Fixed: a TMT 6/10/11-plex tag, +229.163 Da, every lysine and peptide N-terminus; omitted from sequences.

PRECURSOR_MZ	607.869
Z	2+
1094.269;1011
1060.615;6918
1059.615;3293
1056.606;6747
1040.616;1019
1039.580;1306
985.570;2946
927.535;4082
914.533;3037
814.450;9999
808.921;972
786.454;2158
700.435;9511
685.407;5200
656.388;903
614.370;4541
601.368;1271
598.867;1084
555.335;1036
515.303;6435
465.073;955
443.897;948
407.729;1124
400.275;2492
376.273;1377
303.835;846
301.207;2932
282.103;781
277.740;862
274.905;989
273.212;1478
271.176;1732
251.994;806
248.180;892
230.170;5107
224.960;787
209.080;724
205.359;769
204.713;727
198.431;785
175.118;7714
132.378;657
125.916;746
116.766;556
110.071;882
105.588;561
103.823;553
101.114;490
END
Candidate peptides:
  AVDVAELLR, 0.99
PTMs: only the fixed ones | Calculated monoisotopic mass: 1213.7233 Da | Share of listed intensity explained: 62% | Backbone bonds with an ion: 8 of 8 | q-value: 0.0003 | Order not shown by the fragments: none
Peak labels: y1+ +R at 175.118, y5+ at 601.368, y6+ +V at 700.435, y8+ +VD at 914.533, b1+ +A at 301.207, b2+ +V at 400.275, b3+ +D at 515.303, b4+ +V at 614.370, b5+ +A at 685.407, b6+ +E at 814.450, b7+ +L at 927.535, b8+ +L at 1040.616, y2-NH3+ at 271.176, a1+ at 273.212, a6+ at 786.454, precursor-H2O++ at 598.867, whole tag at 230.170

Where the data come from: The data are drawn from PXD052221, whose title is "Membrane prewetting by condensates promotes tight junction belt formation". Taxon: Canis lupus familiaris. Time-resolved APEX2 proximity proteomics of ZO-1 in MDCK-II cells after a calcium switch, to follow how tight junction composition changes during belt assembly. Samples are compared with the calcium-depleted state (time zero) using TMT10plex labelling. Conditions of this sample: strain: MDCK-II. Digestion protease: trypsin. Which instrument? Orbitrap Fusion Lumos.